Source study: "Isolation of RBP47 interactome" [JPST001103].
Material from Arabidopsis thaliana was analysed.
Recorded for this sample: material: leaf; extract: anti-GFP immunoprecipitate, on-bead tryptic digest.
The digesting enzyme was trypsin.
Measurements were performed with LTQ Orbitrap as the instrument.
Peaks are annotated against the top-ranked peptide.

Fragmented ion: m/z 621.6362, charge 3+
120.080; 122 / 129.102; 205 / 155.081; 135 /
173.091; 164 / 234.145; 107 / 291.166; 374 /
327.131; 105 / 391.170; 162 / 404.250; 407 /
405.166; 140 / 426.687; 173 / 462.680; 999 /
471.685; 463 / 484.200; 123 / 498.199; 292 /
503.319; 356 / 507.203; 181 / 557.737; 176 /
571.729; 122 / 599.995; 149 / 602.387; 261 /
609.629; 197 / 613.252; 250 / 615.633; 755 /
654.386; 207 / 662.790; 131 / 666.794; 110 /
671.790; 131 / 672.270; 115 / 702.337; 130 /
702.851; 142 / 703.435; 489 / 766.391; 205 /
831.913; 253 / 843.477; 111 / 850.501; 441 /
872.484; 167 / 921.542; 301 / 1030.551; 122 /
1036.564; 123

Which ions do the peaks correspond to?
m/z 120.080: imm. F
m/z 129.102: y1-H2O
m/z 173.091: a2
m/z 234.145: y2
m/z 291.166: y3
m/z 404.250: y4
m/z 405.166: b7-H2O++
m/z 462.680: b8-H2O++
m/z 471.685: b8++
m/z 498.199: b9-H2O++
m/z 503.319: y5
m/z 507.203: b9++
m/z 571.729: b10-H2O++
m/z 602.387: y6
m/z 615.633: precursor-H2O+++
m/z 671.790: b12-H2O++
m/z 672.270: b6-H2O
m/z 702.337: y13++
m/z 703.435: y7
m/z 766.391: y14++
m/z 831.913: y15++
m/z 850.501: y8
m/z 921.542: y9
m/z 1036.564: y10

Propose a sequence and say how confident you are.
#1 EAMKDDHDAFTVVIGSK (secure)

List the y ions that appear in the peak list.
y2, y3, y4, y5, y6, y7, y8, y9, y10, y13, y14 and y15.